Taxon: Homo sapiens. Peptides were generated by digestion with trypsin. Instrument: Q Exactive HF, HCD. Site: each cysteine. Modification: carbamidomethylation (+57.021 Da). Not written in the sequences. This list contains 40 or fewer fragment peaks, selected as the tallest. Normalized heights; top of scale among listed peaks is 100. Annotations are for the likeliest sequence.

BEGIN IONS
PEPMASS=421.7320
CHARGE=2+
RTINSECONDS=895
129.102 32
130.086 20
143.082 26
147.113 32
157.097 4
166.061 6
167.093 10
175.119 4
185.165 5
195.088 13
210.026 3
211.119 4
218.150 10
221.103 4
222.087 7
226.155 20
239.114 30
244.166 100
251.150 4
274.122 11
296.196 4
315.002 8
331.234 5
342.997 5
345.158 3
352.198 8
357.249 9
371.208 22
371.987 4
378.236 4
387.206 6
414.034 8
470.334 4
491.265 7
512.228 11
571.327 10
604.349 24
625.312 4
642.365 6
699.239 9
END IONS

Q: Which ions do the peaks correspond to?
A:
147.113  y1 +K
218.150  y2 +A
331.234  y3 +L
491.265  y4 +C
604.349  y5 +L
371.208  y6++ +H
239.114  b2 +TH
352.198  b3 +L
512.228  b4 +C
625.312  b5 +L
129.102  y1-H2O
130.086  y1-NH3
221.103  b2-H2O
211.119  a2
345.158  internal CLA
387.206  internal LCL

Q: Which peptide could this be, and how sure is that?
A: THLCLAK
Chance of being right: 0.99

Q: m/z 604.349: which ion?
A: mz=604.349; ion=y5; description=the last 5 residues (LCLAK), charge 1+